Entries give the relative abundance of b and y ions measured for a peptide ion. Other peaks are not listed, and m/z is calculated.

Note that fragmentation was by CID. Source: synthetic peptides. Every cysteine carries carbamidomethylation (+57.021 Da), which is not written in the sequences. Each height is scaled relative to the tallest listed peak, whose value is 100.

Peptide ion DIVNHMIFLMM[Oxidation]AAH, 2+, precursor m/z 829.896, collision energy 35
#1 MZ 298.151; y 6; assignment y3
#2 MZ 442.230; y 6; assignment b4
#3 MZ 445.186; y 26; assignment y4
#4 MZ 485.744; y 6; assignment b8^2+
#5 MZ 540.756; y 3; assignment y9^2+
#6 MZ 542.286; y 6; assignment b9^2+
#7 MZ 576.227; y 46; assignment y5
#8 MZ 579.289; y 46; assignment b5
#9 MZ 607.807; y 6; assignment b10^2+
#10 MZ 609.285; y 31; assignment y10^2+
#11 MZ 666.307; y 60; assignment y11^2+
#12 MZ 681.324; y 26; assignment b11^2+
#13 MZ 689.311; y 46; assignment y6
#14 MZ 710.329; y 83; assignment b6
#15 MZ 715.841; y 40; assignment y12^2+
#16 MZ 716.843; y 34; assignment b12^2+
#17 MZ 752.361; y 17; assignment b13^2+
#18 MZ 772.383; y 89; assignment y13^2+
#19 MZ 823.413; y 11; assignment b7
#20 MZ 836.379; y 37; assignment y7
#21 MZ 949.463; y 80; assignment y8
#22 MZ 970.482; y 54; assignment b8
#23 MZ 1080.504; y 74; assignment y9
#24 MZ 1083.566; y 69; assignment b9
#25 MZ 1214.606; y 34; assignment b10
#26 MZ 1217.563; y 34; assignment y10
#27 MZ 1331.606; y 23; assignment y11
#28 MZ 1361.641; y 17; assignment b11
#29 MZ 1430.674; y 6; assignment y12
#30 MZ 1432.679; y 26; assignment b12
#31 MZ 1503.716; y 100; assignment b13

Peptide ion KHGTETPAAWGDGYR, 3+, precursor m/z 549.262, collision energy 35
#1 MZ 266.161; y 1; assignment b2
#2 MZ 327.664; y 1; assignment b6^2+
#3 MZ 376.190; y 3; assignment b7^2+
#4 MZ 377.169; y 27; assignment y6^2+
#5 MZ 395.204; y 7; assignment y3
#6 MZ 411.709; y 20; assignment b8^2+
#7 MZ 412.688; y 11; assignment y7^2+
#8 MZ 424.230; y 1; assignment b4
#9 MZ 447.227; y 61; assignment b9^2+
#10 MZ 496.733; y 26; assignment y9^2+
#11 MZ 510.231; y 15; assignment y4
#12 MZ 540.267; y 100; assignment b10^2+
#13 MZ 567.252; y 78; assignment y5
#14 MZ 568.778; y 34; assignment b11^2+
#15 MZ 626.291; y 9; assignment b12^2+
#16 MZ 654.321; y 11; assignment b6
#17 MZ 690.813; y 3; assignment y13^2+
#18 MZ 736.334; y 5; assignment b14^2+
#19 MZ 751.373; y 2; assignment b7
#20 MZ 753.331; y 38; assignment y6
#21 MZ 759.342; y 2; assignment y14^2+
#22 MZ 822.410; y 10; assignment b8
#23 MZ 824.369; y 13; assignment y7
#24 MZ 893.448; y 25; assignment b9
#25 MZ 895.406; y 3; assignment y8
#26 MZ 992.458; y 2; assignment y9

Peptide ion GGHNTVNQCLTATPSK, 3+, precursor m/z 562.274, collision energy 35
#1 MZ 234.145; y 4; assignment y2
#2 MZ 252.109; y 4; assignment b3
#3 MZ 283.638; y 4; assignment b6^2+
#4 MZ 302.669; y 4; assignment y6^2+
#5 MZ 331.198; y 44; assignment y3
#6 MZ 340.659; y 4; assignment b7^2+
#7 MZ 359.211; y 6; assignment y7^2+
#8 MZ 366.152; y 4; assignment b4
#9 MZ 404.688; y 19; assignment b8^2+
#10 MZ 432.245; y 42; assignment y4
#11 MZ 439.226; y 29; assignment y8^2+
#12 MZ 467.200; y 23; assignment b5
#13 MZ 484.704; y 42; assignment b9^2+
#14 MZ 503.282; y 65; assignment y5
#15 MZ 541.246; y 77; assignment b10^2+
#16 MZ 566.268; y 6; assignment b6
#17 MZ 591.770; y 25; assignment b11^2+
#18 MZ 604.330; y 100; assignment y6
#19 MZ 609.811; y 12; assignment y11^2+
#20 MZ 627.288; y 29; assignment b12^2+
#21 MZ 660.335; y 15; assignment y12^2+
#22 MZ 677.812; y 33; assignment b13^2+
#23 MZ 680.311; y 17; assignment b7
#24 MZ 717.414; y 60; assignment y7
#25 MZ 726.338; y 8; assignment b14^2+
#26 MZ 769.854; y 12; assignment b15^2+
#27 MZ 785.886; y 4; assignment y14^2+
#28 MZ 808.370; y 10; assignment b8
#29 MZ 877.445; y 31; assignment y8
#30 MZ 968.400; y 10; assignment b9
#31 MZ 1005.503; y 2; assignment y9

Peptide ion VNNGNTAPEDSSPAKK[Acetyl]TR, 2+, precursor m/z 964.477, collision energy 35
#1 MZ 446.272; y 7; assignment y3
#2 MZ 574.367; y 4; assignment y4
#3 MZ 600.274; y 1; assignment b6
#4 MZ 629.325; y 4; assignment y11^2+
#5 MZ 645.404; y 1; assignment y5
#6 MZ 671.311; y 3; assignment b7
#7 MZ 715.368; y 2; assignment y13^2+
#8 MZ 742.457; y 18; assignment y6
#9 MZ 772.389; y 2; assignment y14^2+
#10 MZ 800.900; y 4; assignment y15^2+
#11 MZ 829.489; y 7; assignment y7
#12 MZ 857.921; y 9; assignment y16^2+
#13 MZ 897.406; y 2; assignment b9
#14 MZ 914.943; y 3; assignment y17^2+
#15 MZ 916.521; y 49; assignment y8
#16 MZ 1012.433; y 8; assignment b10
#17 MZ 1031.548; y 9; assignment y9
#18 MZ 1160.591; y 1; assignment y10
#19 MZ 1186.497; y 1; assignment b12
#20 MZ 1257.643; y 100; assignment y11
#21 MZ 1328.680; y 18; assignment y12
#22 MZ 1429.728; y 6; assignment y13
#23 MZ 1652.787; y 1; assignment b16
#24 MZ 1753.835; y 2; assignment b17

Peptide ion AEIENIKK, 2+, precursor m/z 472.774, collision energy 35
#1 MZ 147.113; y 10; assignment y1
#2 MZ 275.208; y 2; assignment y2
#3 MZ 314.171; y 6; assignment b3
#4 MZ 372.734; y 8; assignment y6^2+
#5 MZ 388.292; y 2; assignment y3
#6 MZ 399.721; y 3; assignment b7^2+
#7 MZ 437.256; y 53; assignment y7^2+
#8 MZ 443.214; y 24; assignment b4
#9 MZ 557.257; y 5; assignment b5
#10 MZ 631.377; y 100; assignment y5
#11 MZ 670.341; y 10; assignment b6
#12 MZ 744.461; y 1; assignment y6
#13 MZ 798.436; y 20; assignment b7
#14 MZ 873.504; y 1; assignment y7

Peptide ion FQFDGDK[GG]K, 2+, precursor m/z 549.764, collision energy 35
#1 MZ 276.134; y 40; assignment b2
#2 MZ 389.251; y 32; assignment y2
#3 MZ 412.201; y 1; assignment y6^2+
#4 MZ 423.203; y 8; assignment b3
#5 MZ 476.230; y 4; assignment y7^2+
#6 MZ 504.278; y 2; assignment y3
#7 MZ 538.230; y 6; assignment b4
#8 MZ 561.299; y 13; assignment y4
#9 MZ 676.326; y 24; assignment y5
#10 MZ 710.278; y 17; assignment b6
#11 MZ 823.394; y 100; assignment y6
#12 MZ 951.453; y 1; assignment y7
#13 MZ 952.416; y 3; assignment b7

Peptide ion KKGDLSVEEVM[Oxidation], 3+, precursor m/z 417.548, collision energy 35
#1 MZ 166.053; y 17; assignment y1
#2 MZ 265.122; y 4; assignment y2
#3 MZ 364.719; y 3; assignment b7^2+
#4 MZ 429.246; y 3; assignment b4
#5 MZ 493.761; y 19; assignment b9^2+
#6 MZ 523.207; y 1; assignment y4
#7 MZ 542.330; y 3; assignment b5
#8 MZ 543.295; y 100; assignment b10^2+

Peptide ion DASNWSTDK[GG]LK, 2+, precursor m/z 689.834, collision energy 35
#1 MZ 260.197; y 6; assignment y2
#2 MZ 274.103; y 3; assignment b3
#3 MZ 388.146; y 7; assignment b4
#4 MZ 496.264; y 4; assignment y7^2+
#5 MZ 502.335; y 20; assignment y3
#6 MZ 553.285; y 15; assignment y8^2+
#7 MZ 560.239; y 2; assignment b9^2+
#8 MZ 574.226; y 33; assignment b5
#9 MZ 596.801; y 48; assignment y9^2+
#10 MZ 616.781; y 2; assignment b10^2+
#11 MZ 617.362; y 15; assignment y4
#12 MZ 632.320; y 30; assignment y10^2+
#13 MZ 661.258; y 13; assignment b6
#14 MZ 718.409; y 26; assignment y5
#15 MZ 762.305; y 2; assignment b7
#16 MZ 805.441; y 100; assignment y6
#17 MZ 877.332; y 6; assignment b8
#18 MZ 991.521; y 32; assignment y7
#19 MZ 1105.564; y 9; assignment y8
#20 MZ 1119.470; y 4; assignment b9
#21 MZ 1192.596; y 4; assignment y9
#22 MZ 1232.554; y 13; assignment b10